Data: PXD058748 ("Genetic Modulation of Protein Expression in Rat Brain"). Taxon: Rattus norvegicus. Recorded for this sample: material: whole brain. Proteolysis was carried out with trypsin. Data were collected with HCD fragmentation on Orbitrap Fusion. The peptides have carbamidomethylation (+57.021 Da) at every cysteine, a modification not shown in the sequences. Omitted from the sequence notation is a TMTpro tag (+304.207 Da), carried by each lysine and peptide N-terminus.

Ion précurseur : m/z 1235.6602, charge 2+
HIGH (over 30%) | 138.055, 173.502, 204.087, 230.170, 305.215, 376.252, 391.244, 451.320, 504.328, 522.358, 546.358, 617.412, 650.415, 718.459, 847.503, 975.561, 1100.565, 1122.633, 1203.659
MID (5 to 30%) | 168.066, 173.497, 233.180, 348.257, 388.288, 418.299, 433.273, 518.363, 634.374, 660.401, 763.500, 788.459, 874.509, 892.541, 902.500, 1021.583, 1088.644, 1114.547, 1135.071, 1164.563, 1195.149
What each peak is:
451.320 → y1
522.358 → y2
650.415 → y3
763.500 → y4
892.541 → y5
1021.583 → y6
1122.633 → y7
376.252 → b1
433.273 → b2
546.358 → b3
660.401 → b4
788.459 → b5
902.500 → b6
1164.563 → b8
1100.565 → b8-64
348.257 → a1
518.363 → a3
874.509 → a6
1203.659 → parent-64^2
305.215 → intact tag
Proposed peptide: AGLNQNM[Oxidation]DAITEELQAK
Est. probability: 99%
Matched intensity: 46%; Bond coverage: 14 of 16; Protein: Microtubule-actin cross-linking factor 1 (Macf1, D3ZHV2); Protein positions: 2923-2939; Taxon: Rattus norvegicus; Neutral mass: 2469.306 Da; Order not fixed by the main ion series: M7-D8, A9-I10